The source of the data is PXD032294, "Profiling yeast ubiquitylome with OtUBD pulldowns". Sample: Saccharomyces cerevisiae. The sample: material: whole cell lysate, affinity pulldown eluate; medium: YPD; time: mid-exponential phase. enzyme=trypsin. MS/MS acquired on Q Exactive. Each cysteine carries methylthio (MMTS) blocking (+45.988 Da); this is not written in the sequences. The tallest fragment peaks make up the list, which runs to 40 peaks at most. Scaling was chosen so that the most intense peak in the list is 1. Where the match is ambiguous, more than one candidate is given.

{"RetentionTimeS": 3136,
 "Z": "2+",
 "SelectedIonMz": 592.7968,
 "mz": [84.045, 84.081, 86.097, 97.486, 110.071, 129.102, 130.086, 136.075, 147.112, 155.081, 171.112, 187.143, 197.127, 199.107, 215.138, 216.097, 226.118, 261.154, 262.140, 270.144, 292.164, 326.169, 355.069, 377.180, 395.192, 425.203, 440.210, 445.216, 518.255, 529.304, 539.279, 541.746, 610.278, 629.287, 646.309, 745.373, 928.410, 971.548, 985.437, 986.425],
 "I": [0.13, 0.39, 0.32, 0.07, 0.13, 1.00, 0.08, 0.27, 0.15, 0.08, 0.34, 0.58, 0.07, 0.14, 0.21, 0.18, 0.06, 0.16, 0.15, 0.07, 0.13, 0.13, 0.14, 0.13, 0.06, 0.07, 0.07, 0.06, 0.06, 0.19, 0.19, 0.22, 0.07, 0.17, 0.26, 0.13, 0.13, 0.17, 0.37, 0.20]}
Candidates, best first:
- (-17.03)-QLTNVQEQNK | almost certain, 99%
Elemental formula: C49H81N15O19
Matched intensity: 44%
Bond coverage: 6 of 9
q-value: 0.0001
Protein match: Protein CASP (COY1, P34237)
Order not fixed by the main ion series: Q1-T3, E7-Q8
Peak labels: a1 (84.05) | immonium K-NH3 (84.08) | immonium L/I (86.10) | y1-H2O (129.10) | y1-NH3 (130.09) | y1 (147.11) | a2 (197.13) | y2 (261.15) | b3 (326.17) | b4 (440.21) | y4 (518.26) | b5 (539.28) | y5-NH3 (629.29) | y5 (646.31) | y6 (745.37)